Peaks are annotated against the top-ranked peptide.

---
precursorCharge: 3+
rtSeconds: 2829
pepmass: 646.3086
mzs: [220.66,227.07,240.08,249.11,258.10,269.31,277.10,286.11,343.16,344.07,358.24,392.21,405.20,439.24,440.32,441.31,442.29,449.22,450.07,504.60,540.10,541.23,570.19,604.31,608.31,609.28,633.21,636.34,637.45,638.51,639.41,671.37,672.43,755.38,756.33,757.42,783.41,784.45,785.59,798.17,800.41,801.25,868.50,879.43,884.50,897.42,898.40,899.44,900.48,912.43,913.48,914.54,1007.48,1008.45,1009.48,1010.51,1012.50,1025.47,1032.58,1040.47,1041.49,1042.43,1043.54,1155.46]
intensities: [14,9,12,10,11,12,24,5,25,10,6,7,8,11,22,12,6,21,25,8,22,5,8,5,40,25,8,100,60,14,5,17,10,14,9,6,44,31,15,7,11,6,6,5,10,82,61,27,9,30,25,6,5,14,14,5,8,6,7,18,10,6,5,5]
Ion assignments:
m/z 636.34: b6
m/z 897.42: y7
m/z 898.40: y7 13C
m/z 783.41: b7
m/z 608.31: a6
m/z 912.43: b8
m/z 343.16: b3
m/z 449.22: y7^2+
m/z 1040.47: b9
m/z 671.37: y5
m/z 755.38: a7
m/z 1008.45: y8-NH3
m/z 269.31: b5^2+
m/z 439.24: y3
m/z 800.41: y6
m/z 258.10: a2 or y2-H2O
m/z 1041.49: b9 13C
m/z 672.43: y5 13C
m/z 392.21: b7^2+
m/z 801.25: y6 13C
m/z 1025.47: y8
m/z 286.11: b2
m/z 879.43: y7-H2O
m/z 1007.48: y8-H2O
Leading candidate: REGPPVFEQPEMTYEK, probability 0.99
Mods: none
Molecular formula: C86H129N21O28S
Mass error: +0.2 ppm
Share of listed intensity explained: 52%
Precursor neutral mass: 1935.904 Da
Cleavage: one end was not made by the enzyme

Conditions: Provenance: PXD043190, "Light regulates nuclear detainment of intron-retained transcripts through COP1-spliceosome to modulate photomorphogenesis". This one is from Arabidopsis thaliana. Sample details: genotype: DCS5 overexpression (YFP tag); treatment: immunoprecipitation bait DCS5 (YFP tag). Proteins were proteolysed with trypsin. Acquisition: HCD on Orbitrap Fusion. Fragment tolerance: 0.5 m/z.